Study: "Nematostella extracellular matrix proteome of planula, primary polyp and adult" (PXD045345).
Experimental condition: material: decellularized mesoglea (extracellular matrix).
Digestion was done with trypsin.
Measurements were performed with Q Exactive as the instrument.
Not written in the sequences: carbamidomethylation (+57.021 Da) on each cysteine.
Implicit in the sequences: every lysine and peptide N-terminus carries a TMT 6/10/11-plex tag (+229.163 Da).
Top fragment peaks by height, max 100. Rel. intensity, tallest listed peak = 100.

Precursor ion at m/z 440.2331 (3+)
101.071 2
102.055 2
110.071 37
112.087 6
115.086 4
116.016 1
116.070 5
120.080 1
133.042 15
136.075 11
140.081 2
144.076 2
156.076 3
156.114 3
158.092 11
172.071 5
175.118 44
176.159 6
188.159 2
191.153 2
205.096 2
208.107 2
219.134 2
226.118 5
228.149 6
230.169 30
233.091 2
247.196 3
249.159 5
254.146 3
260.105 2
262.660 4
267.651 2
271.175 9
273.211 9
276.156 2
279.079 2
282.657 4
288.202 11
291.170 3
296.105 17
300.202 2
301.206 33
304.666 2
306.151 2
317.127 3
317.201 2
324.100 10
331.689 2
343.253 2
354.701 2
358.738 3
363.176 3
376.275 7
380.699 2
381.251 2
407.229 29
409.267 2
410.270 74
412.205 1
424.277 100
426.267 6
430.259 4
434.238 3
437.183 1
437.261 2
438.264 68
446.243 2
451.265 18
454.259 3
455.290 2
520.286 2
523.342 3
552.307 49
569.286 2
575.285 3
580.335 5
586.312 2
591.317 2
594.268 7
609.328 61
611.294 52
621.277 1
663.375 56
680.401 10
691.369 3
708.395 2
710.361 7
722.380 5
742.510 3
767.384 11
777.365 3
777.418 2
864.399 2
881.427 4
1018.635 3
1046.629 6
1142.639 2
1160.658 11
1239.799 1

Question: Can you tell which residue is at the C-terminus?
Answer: Arginine (R).

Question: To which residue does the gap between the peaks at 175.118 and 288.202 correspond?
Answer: Gap: 113.084 | Match: leucine or isoleucine (L/I) | Residue mass: 113.084

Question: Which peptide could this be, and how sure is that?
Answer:
1. AHNGVCYLR, probability 0.99

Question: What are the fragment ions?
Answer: 110.071 = imm(H) | 112.087 = imm(R-NH3) | 133.042 = imm(C(cam)) | 136.075 = imm(Y) | 144.076 = int(NG-CO) | 158.092 = y1-NH3 | 172.071 = int(NG) | 175.118 = y1 | 230.169 = tag ion | 260.105 = int(VC) | 267.651 = b3-H2O²⁺ | 271.175 = y2-NH3 | 273.211 = a1 | 288.202 = y2 | 296.105 = int(CY-CO) | 301.206 = b1 | 306.151 = y4²⁺ | 317.127 = int(GVC) | 324.100 = int(CY) | 354.701 = b5²⁺ | 410.270 = a2 | 437.183 = int(CYL) | 438.264 = b2 | 451.265 = y3 | 552.307 = b3 | 591.317 = b4-H2O | 594.268 = y4-NH3 | 609.328 = b4 | 611.294 = y4 | 680.401 = a5 | 691.369 = b5-NH3 | 708.395 = b5 | 710.361 = y5 | 767.384 = y6 | 864.399 = y7-NH3 | 881.427 = y7

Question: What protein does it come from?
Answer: Probable glutamine--tRNA ligase (NEMVEDRAFT_v1g167786, A7S8N2), residues 293 to 301.

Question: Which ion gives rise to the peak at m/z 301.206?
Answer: You are looking at b1 at m/z 301.206, which corresponds to the first residue (A), charge 1+.

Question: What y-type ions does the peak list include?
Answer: y1, y2, y3, y4, y5, y6 and y7.